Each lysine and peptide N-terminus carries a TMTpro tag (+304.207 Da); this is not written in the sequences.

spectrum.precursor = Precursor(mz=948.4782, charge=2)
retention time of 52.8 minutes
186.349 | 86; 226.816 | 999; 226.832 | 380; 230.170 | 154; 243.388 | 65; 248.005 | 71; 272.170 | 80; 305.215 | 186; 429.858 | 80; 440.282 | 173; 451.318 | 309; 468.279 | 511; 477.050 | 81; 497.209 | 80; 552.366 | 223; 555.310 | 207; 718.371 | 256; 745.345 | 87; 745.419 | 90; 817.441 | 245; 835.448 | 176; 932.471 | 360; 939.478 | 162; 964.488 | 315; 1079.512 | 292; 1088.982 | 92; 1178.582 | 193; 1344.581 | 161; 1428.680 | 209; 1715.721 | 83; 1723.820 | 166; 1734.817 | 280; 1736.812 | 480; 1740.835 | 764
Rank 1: YSYVDEN[-17.0265]GETK (confidence 0.70)
Measured neutral mass: 1894.942 Da
Annotation: b1 = 468.279; b5 = 932.471; y6 = 964.488; y1 = 451.318; y7 = 1079.512; b3 = 718.371; b4 = 817.441; y2 = 552.366; y10 = 1428.680; b2 = 555.310; y8 = 1178.582; whole tag = 305.215; y5 = 835.448; a1 = 440.282; p-H2O^2 = 939.478; b9 = 1344.581

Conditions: Protein cleavage by trypsin. Instrument of acquisition: Orbitrap Fusion Lumos.